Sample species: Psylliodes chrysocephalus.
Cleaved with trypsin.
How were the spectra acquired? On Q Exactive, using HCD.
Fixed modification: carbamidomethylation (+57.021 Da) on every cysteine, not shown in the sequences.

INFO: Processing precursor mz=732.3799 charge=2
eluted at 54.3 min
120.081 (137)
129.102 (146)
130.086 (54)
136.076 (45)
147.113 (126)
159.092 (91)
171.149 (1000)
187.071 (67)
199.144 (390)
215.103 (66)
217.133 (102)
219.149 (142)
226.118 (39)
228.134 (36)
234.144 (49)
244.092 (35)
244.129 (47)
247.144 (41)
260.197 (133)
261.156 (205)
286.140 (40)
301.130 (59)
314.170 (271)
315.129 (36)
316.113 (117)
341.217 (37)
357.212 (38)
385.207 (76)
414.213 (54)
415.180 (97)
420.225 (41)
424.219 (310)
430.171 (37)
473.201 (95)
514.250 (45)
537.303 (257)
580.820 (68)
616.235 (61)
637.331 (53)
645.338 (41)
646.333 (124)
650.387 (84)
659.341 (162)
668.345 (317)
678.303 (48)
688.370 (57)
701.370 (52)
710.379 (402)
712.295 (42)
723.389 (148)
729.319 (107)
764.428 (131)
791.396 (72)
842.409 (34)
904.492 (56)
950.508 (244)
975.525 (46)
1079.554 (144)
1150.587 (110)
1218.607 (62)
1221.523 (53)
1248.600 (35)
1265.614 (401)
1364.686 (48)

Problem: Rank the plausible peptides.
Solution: VVDAEWNILYNK
ID confidence: confident, 99%

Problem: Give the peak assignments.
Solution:
  147.113 y1
  261.156 y2
  424.219 y3
  537.303 y4
  650.387 y5
  764.428 y6
  950.508 y7
  1079.554 y8
  1150.587 y9
  1265.614 y10
  1364.686 y11
  199.144 b2
  314.170 b3
  385.207 b4
  514.250 b5
  129.102 y1-H2O
  130.086 y1-NH3
  244.129 y2-NH3
  1248.600 y10-NH3
  171.149 a2
  357.212 a4
  187.071 DA internal
  215.103 VD internal
  228.134 NI internal
  286.140 VDA internal
  301.130 WN internal
  316.113 DAE internal
  341.217 NIL internal
  414.213 WNI internal
  415.180 VDAE internal
  430.171 EWN internal
  136.076 imm Y
  159.092 imm W

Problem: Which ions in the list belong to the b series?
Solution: b2, b3, b4 and b5.

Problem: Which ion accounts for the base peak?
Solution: m/z 171.149 corresponds to a2, i.e. the first 2 residues (VV), charge 1+, minus CO.

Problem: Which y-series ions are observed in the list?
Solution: y1, y2, y3, y4, y5, y6, y7, y8, y9, y10 and y11.

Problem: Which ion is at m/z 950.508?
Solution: m/z 950.508 is labelled y7, which refers to the last 7 residues (WNILYNK), charge 1+.